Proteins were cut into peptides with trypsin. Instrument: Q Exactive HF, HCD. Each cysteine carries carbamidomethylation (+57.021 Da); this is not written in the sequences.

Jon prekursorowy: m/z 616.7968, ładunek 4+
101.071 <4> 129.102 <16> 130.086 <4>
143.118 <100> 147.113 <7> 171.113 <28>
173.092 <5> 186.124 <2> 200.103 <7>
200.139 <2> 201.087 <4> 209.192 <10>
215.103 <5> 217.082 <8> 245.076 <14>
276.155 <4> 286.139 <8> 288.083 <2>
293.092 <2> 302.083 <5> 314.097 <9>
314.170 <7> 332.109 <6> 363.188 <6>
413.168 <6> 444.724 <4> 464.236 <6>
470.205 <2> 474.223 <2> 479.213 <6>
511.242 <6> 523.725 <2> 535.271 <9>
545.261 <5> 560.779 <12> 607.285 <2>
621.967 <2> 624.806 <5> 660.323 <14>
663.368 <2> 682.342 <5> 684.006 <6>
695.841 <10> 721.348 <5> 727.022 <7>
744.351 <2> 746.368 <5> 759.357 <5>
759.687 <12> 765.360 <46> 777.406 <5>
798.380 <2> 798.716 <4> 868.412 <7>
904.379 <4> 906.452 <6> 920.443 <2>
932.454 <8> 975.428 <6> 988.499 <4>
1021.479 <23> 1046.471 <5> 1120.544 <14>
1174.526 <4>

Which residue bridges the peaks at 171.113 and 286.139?
Between the peaks lies a gap of 115.026, matching aspartate (D), for which the residue mass is 115.027.

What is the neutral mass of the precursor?
Neutral mass = 4 × (m/z − 1.00728) = 2463.158 Da.

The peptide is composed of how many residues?
Peptide length = 23 residues.

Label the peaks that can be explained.
147.11 -> y1 | 276.16 -> y2 | 363.19 -> y3 | 464.24 -> y4 | 535.27 -> y5 | 663.37 -> y6 | 777.41 -> y7 | 906.45 -> y8 | 1021.48 -> y9 | 511.24 -> y9^2 | 1120.54 -> y10 | 560.78 -> y10^2 | 624.81 -> y11^2 | 660.32 -> y12^2 | 695.84 -> y13^2 | 746.37 -> y14^2 | 868.41 -> y16^2 | 932.45 -> y17^2 | 621.97 -> y17^3 | 684.01 -> y19^3 | 727.02 -> y20^3 | 765.36 -> y21^3 | 798.38 -> y22^3 | 171.11 -> b2 | 286.14 -> b3 | 129.10 -> y1-H2O | 130.09 -> y1-NH3 | 173.09 -> y3-H2O^2 | 444.72 -> y8-H2O^2 | 143.12 -> a2 | 200.10 -> int AQ | 200.14 -> int KA | 215.10 -> int VD | 217.08 -> int ES | 245.08 -> int DE | 314.10 -> int DES-H2O | 332.11 -> int DES | 101.07 -> imm(Q) | 798.72 -> y22^3 isotope

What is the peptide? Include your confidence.
- AVDESVKDETAAQVDENKATSEK (very high, 99%)